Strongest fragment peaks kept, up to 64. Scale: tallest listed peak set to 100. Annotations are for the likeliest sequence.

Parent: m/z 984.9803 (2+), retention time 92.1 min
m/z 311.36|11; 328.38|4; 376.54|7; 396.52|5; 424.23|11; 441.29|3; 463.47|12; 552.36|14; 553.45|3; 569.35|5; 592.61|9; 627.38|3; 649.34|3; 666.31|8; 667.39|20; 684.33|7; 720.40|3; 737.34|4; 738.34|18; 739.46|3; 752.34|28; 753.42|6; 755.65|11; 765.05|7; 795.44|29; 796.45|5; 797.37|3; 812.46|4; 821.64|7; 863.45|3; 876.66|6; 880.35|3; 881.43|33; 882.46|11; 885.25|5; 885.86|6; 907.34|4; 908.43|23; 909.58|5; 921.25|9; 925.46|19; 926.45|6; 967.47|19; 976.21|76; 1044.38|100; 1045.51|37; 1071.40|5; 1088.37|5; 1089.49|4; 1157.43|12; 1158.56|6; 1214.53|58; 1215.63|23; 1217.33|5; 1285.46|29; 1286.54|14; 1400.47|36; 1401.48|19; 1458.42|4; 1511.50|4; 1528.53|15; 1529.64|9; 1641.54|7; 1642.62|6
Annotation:
m/z 463.47: y_2
m/z 752.34: y_4
m/z 881.43: y_5
m/z 1044.38: y_6
m/z 1157.43: y_7
m/z 1214.53: y_8
m/z 1285.46: y_9
m/z 1400.47: y_10
m/z 1528.53: y_11
m/z 765.05: y_11++
m/z 821.64: y_12++
m/z 921.25: y_14++
m/z 441.29: b_4
m/z 569.35: b_5
m/z 684.33: b_6
m/z 925.46: b_9
m/z 1088.37: b_10
m/z 1217.33: b_11
m/z 863.45: y_5-H2O
m/z 1511.50: y_11-NH3
m/z 424.23: b_4-NH3
m/z 552.36: b_5-NH3
m/z 666.31: b_6-H2O
m/z 667.39: b_6-NH3
m/z 737.34: b_7-H2O
m/z 738.34: b_7-NH3
m/z 795.44: b_8-NH3
m/z 907.34: b_9-H2O
m/z 908.43: b_9-NH3
m/z 1071.40: b_10-NH3
m/z 976.21: precursor-H2O++
m/z 553.45: b_5-NH3 iso1
m/z 739.46: b_7-NH3 iso1
m/z 753.42: y_4 iso1
m/z 796.45: b_8-NH3 iso1
m/z 882.46: y_5 iso1
m/z 909.58: b_9-NH3 iso1
m/z 926.45: b_9 iso1
m/z 1045.51: y_6 iso1
m/z 1089.49: b_10 iso1
m/z 1158.56: y_7 iso1
m/z 1215.63: y_8 iso1
m/z 1286.54: y_9 iso1
m/z 1401.48: y_10 iso1
m/z 1529.64: y_11 iso1
Proposed sequence: QAQLQDAGIYEC[Carbamidomethyl]ESK[TMT6plex]
Estimated probability: 99%
Mods: carbamidomethylation on C12 and a TMT 6/10/11-plex tag on K15 | Matched intensity: 87% | Organism: Mus musculus | Observed mass: 1967.946 Da | Residues whose order the peaks leave open: A2-Q3, C12-E13, S14-K15

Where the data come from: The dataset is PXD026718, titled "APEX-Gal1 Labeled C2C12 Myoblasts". Sample: Mus musculus. Peptides were generated by digestion with trypsin. Instrument used: Orbitrap Fusion. Fragmentation used: CID. Fragment m/z values are accurate only to about 0.5.